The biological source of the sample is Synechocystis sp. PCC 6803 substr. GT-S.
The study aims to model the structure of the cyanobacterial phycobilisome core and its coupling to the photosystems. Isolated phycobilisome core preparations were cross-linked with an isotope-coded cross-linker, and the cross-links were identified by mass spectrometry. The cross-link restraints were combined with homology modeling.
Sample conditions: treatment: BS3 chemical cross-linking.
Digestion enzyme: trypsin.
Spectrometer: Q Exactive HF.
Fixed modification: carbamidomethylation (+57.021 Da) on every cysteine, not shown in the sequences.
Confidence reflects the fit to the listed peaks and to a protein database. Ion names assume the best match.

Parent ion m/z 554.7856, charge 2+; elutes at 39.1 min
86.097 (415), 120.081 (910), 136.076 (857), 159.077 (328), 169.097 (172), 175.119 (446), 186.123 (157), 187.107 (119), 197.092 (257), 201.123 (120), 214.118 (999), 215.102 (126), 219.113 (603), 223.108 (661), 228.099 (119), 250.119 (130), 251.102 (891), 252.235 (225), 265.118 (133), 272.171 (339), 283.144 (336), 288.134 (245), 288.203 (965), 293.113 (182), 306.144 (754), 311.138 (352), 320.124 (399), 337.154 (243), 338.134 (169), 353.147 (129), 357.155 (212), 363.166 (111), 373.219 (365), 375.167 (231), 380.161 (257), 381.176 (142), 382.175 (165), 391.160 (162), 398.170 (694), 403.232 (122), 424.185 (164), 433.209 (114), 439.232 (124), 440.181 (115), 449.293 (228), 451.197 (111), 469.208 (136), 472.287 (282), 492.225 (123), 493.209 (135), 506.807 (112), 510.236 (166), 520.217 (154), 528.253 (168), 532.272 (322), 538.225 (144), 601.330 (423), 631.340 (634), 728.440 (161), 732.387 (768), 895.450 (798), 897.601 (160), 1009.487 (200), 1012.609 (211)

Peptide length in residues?
9 residues long.

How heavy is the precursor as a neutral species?
1107.557 Da; that is (m/z − 1.00728) times 2.

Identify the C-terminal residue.
Residue: arginine (R).

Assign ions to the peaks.
  86.097 immonium L/I
  136.076 immonium Y
  175.119 y1
  186.123 a2
  197.092 b2-NH3
  214.118 b2
  288.203 y2
  403.232 y3
  532.272 y4
  631.340 y5
  732.387 y6
  895.450 y7
  1009.487 y8

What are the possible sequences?
1. VNYTVEDIR [near certain, 99%]

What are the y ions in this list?
y1, y2, y3, y4, y5, y6, y7 and y8.

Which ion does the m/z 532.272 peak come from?
mz=532.272; ion=y4; description=the last 4 residues (EDIR), charge 1+

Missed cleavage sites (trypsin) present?
No missed sites.